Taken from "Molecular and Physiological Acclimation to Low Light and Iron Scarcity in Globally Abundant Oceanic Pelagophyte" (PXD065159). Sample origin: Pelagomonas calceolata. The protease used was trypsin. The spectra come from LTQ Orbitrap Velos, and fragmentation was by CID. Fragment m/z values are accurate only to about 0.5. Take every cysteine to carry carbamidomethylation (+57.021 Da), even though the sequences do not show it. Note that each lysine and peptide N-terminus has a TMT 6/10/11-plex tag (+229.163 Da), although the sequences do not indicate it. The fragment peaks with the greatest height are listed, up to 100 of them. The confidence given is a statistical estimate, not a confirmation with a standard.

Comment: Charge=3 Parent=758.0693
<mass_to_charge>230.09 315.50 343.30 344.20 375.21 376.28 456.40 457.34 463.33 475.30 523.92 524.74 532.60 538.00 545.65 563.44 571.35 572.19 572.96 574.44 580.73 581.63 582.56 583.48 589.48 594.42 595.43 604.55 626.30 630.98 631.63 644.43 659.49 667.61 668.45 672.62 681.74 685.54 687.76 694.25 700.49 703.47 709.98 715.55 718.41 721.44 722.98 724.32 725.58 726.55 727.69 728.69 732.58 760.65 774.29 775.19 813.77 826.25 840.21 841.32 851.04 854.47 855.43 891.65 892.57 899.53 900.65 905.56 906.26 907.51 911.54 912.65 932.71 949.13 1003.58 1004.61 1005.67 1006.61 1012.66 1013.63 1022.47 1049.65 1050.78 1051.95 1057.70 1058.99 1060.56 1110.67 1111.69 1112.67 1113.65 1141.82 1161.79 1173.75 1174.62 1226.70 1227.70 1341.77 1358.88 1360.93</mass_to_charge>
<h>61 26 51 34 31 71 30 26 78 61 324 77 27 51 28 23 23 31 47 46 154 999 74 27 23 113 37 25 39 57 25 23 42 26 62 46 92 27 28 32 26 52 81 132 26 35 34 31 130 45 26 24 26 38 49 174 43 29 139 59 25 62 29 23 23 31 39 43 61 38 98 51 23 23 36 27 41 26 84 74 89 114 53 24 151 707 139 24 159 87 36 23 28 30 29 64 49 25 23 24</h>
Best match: NMVKDDVTGEMMSK
Assignment confidence: 99%
Monoisotopic mass: 2271.1881 Da; Error: -0.9 ppm; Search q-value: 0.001; Observed mass: 2271.186 Da; Order taken from the database: N1-M2
Interpreted peaks: 376.28 [y1+] | 463.33 [y2+] | 475.30 [b2+] | 523.92 [b5++] | 574.44 [b3+] | 581.63 [b6++] | 594.42 [y3+] | 595.43 [y3+ isotope] | 681.74 [b8++] | 709.98 [b9++] | 725.58 [y4+] | 726.55 [y4+ isotope] | 840.21 [b11++] | 854.47 [y5+] | 855.43 [y5+ isotope] | 911.54 [y6+] | 912.65 [y6+ isotope] | 1012.66 [y7+] | 1111.69 [y8+] | 1112.67 [y8+ isotope] | 1161.79 [b6+] | 1226.70 [y9+] | 1227.70 [y9+ isotope] | 1341.77 [y10+]